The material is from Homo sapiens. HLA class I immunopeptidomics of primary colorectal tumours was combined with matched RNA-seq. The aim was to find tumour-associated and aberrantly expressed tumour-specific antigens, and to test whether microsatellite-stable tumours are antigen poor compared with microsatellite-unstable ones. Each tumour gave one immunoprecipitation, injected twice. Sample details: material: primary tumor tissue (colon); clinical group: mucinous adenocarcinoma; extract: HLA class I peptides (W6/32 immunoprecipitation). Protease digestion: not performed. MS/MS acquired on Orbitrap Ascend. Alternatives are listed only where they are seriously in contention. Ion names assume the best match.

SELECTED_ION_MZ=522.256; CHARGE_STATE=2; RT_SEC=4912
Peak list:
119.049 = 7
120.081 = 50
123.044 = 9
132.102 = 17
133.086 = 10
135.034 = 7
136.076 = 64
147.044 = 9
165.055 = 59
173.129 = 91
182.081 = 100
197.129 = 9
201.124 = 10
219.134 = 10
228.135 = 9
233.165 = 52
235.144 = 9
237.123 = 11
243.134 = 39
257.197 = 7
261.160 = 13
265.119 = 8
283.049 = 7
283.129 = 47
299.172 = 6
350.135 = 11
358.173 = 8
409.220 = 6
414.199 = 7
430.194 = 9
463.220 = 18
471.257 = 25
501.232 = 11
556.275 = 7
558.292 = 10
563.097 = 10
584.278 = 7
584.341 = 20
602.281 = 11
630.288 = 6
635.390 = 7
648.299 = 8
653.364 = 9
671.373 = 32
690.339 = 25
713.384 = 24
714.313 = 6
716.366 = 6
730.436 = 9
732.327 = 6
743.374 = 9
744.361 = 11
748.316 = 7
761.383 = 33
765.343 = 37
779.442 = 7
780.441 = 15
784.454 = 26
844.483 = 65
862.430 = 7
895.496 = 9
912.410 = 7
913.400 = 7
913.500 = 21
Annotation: 182.081 y1 +Y | 283.129 y2 +T | 261.160 b2 +IF | 463.220 b4 +SD | 690.339 b6 +LN | 761.383 b7 +A | 862.430 b8 +T | 265.119 y2-H2O | 765.343 y7-H2O | 912.410 y8-H2O | 913.400 y8-NH3 | 558.292 b5-H2O | 743.374 b7-H2O | 744.361 b7-NH3 | 233.165 a2 | 228.135 internal-LN | 299.172 internal-LNA | 350.135 internal-FSD | 414.199 internal-DLNA | 120.081 immonium F | 136.076 immonium Y
Putative peptide: IFSDLNATY
Reliability: 0.99
PTMs: none
Molecular formula: C48H70N10O16
Bonds covered: 5 of 8
Protein match: U2 snRNP-associated SURP motif-containing protein (U2SURP, O15042)
Organism: Homo sapiens
Order taken from the database: I1-F2, S3-D4, L5-N6
Likely also present: SINDKIIEL/2 at m/z 522.80, with 132.102 y1 | 201.124 b2 | 430.194 b4 | 671.373 b6 | 730.436 y6 | 784.454 b7 | 844.483 y7 | 913.500 b8